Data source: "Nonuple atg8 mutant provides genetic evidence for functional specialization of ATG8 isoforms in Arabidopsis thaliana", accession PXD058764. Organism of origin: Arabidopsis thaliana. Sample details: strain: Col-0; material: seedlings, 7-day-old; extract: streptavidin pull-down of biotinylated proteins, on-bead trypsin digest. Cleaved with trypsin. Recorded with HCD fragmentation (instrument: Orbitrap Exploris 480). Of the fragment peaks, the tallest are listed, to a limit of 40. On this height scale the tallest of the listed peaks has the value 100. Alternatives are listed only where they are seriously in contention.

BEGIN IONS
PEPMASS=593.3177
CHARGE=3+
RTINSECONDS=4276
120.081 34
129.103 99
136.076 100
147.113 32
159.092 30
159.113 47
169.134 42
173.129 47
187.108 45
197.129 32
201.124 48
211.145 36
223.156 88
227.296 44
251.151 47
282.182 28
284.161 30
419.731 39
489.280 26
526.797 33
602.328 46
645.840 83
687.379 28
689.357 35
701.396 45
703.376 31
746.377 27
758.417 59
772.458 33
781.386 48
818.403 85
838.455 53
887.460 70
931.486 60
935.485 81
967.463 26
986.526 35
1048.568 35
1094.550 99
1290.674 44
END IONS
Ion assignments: y1-H2O at 129.103 | imm Y at 136.076 | y1 at 147.113 | a2 at 159.113 | b2 at 187.108 | b3-H2O at 282.182 | int SPV at 284.161 | y4 at 489.280 | y11++ at 645.840 | y12++ at 689.357 | y6 at 703.376 | y7 at 818.403 | y8 at 931.486 | y9 at 1094.550 | y11 at 1290.674
First choice: VSLTSPVYIDVDEGRK [confident, 99%]
PTMs: none | Formula: C78H128N20O27 | Precursor error: +3.1 ppm | Matched intensity: 43% | Bond coverage: 9 of 15 | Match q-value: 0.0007 | Neutral mass: 1776.931 Da | Order taken from the database: V1-S2, L3-T4, P6-V7, V11-D12, E13-R15